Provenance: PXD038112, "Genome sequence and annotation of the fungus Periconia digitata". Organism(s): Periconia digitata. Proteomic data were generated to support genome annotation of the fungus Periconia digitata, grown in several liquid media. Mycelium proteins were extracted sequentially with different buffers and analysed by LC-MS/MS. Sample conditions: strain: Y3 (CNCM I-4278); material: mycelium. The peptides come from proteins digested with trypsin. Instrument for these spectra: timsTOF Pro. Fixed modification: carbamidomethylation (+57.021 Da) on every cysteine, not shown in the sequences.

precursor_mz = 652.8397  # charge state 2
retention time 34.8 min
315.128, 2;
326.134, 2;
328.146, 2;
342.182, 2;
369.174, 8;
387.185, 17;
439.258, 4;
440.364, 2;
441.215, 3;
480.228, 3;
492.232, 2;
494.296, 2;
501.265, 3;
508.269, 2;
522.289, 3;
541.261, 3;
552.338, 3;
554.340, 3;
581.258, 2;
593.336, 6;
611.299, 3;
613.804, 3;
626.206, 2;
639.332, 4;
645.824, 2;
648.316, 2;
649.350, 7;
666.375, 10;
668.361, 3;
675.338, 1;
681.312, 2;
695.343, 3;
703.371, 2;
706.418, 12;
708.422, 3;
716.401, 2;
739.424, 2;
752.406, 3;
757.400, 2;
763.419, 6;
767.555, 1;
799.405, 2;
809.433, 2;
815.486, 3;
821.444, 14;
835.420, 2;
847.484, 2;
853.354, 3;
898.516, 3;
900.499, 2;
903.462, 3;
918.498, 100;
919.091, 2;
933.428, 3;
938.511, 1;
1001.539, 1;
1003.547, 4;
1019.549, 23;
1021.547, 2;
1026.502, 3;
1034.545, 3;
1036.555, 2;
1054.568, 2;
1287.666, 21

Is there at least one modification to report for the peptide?
No, nothing to report.

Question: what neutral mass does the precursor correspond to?
1303.665 Da, calculated as (m/z − 1.00728) × 2.

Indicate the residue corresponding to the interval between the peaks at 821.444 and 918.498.
Spacing 97.054 -> proline (P), residue mass 97.053.

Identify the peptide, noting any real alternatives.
{"DGLTPDIIINPH": "99%"}

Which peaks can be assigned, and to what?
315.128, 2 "unassigned";
326.134, 2 "unassigned";
328.146, 2 "unassigned";
342.182, 2 "unassigned";
369.174, 8 "b4-H2O";
387.185, 17 "b4";
439.258, 4 "unassigned";
440.364, 2 "unassigned";
441.215, 3 "unassigned";
480.228, 3 "unassigned";
492.232, 2 "unassigned";
494.296, 2 "unassigned";
501.265, 3 "y9-H2O^2";
508.269, 2 "unassigned";
522.289, 3 "unassigned";
541.261, 3 "unassigned";
552.338, 3 "internal-PDIII";
554.340, 3 "unassigned";
581.258, 2 "b6-H2O";
593.336, 6 "y5";
611.299, 3 "unassigned";
613.804, 3 "unassigned";
626.206, 2 "unassigned";
639.332, 4 "unassigned";
645.824, 2 "unassigned";
648.316, 2 "unassigned";
649.350, 7 "unassigned";
666.375, 10 "internal-PDIIIN";
668.361, 3 "unassigned";
675.338, 1 "unassigned";
681.312, 2 "unassigned";
695.343, 3 "unassigned";
703.371, 2 "unassigned";
706.418, 12 "y6";
708.422, 3 "unassigned";
716.401, 2 "unassigned";
739.424, 2 "unassigned";
752.406, 3 "unassigned";
757.400, 2 "unassigned";
763.419, 6 "unassigned";
767.555, 1 "unassigned";
799.405, 2 "unassigned";
809.433, 2 "unassigned";
815.486, 3 "unassigned";
821.444, 14 "y7";
835.420, 2 "unassigned";
847.484, 2 "unassigned";
853.354, 3 "unassigned";
898.516, 3 "unassigned";
900.499, 2 "unassigned";
903.462, 3 "unassigned";
918.498, 100 "y8";
919.091, 2 "unassigned";
933.428, 3 "unassigned";
938.511, 1 "b9";
1001.539, 1 "y9-H2O";
1003.547, 4 "unassigned";
1019.549, 23 "y9";
1021.547, 2 "unassigned";
1026.502, 3 "unassigned";
1034.545, 3 "b10-H2O";
1036.555, 2 "unassigned";
1054.568, 2 "unassigned";
1287.666, 21 "unassigned"

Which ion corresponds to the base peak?
m/z 918.498 is y8: the last 8 residues (PDIIINPH), charge 1+.

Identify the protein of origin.
DNA-directed RNA polymerase subunit beta (PDIGIT_LOCUS12932, A0A9W4XQC0), residues 1029 to 1040.